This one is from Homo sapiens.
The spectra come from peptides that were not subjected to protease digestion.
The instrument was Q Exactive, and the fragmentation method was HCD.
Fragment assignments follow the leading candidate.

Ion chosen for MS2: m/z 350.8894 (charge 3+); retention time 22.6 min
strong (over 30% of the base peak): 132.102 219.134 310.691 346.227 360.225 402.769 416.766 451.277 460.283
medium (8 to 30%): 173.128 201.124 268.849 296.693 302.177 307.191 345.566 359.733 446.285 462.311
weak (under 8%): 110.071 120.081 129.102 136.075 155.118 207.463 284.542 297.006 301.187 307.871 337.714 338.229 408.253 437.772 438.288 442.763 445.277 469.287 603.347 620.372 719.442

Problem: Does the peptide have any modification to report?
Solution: No, none.

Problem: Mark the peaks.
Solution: y(1) +L = 132.102 | y(2) +S = 219.134 | b(5) = 620.372 | b(5)^2 = 310.691 | b(6) +V = 719.442 | b(6)^2 = 360.225 | b(7)^2 +L = 416.766 | b(8)^2 +S = 460.283 | y(2)-H2O = 201.124 | b(5)-NH3 = 603.347 | b(5)-NH3^2 = 302.177 | b(7)-NH3^2 = 408.253 | b(8)-H2O^2 = 451.277 | H immonium = 110.071

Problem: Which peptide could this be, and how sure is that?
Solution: RIRGHVLSL
Reliability: almost certain, 99%

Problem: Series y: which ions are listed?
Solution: y1 and y2.